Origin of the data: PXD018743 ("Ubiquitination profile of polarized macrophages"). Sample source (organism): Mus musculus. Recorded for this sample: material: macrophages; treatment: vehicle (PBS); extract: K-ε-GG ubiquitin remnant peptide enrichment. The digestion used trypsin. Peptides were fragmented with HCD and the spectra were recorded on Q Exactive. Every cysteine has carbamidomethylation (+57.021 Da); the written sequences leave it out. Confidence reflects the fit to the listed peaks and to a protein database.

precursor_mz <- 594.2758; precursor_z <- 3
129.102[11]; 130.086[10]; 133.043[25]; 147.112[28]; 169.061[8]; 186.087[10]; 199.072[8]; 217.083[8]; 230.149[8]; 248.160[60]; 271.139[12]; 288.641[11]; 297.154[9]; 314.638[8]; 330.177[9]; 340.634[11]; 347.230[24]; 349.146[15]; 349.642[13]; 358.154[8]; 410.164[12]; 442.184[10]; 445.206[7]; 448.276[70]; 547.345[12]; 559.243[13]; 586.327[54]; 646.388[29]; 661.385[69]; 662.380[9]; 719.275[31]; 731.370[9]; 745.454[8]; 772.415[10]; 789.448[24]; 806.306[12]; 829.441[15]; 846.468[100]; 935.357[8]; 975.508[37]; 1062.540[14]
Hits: {"SK[GG]DNCSEGQNVTVTK": "near certain, 99%"}
Mods: a diglycine remnant of ubiquitin on K2
Chemical formula: C69H117N23O30S
Theoretical neutral mass: 1779.8057 Da
Intensity explained: 73%
Backbone bonds with an ion: 13 of 14
Source protein: tRNA wybutosine-synthesizing protein 4 (Lcmt2, Q8BYR1)
Protein positions: 454-468
Protein's organism: Mus musculus
Observed mass: 1779.806 Da
Labelled peaks:
129.10: y1-H2O
130.09: y1-NH3
133.04: immonium C(cam)
147.11: y1
186.09: GQ internal
199.07: SE-H2O internal
217.08: SE internal
230.15: y2-H2O
248.16: y2
330.18: b2
347.23: y3
445.21: b3
448.28: y4
547.35: y5
559.24: b4
661.39: y6
719.28: b5
772.42: y7-NH3
789.45: y7
806.31: b6
829.44: y8-NH3
846.47: y8
935.36: b7
975.51: y9
1062.54: y10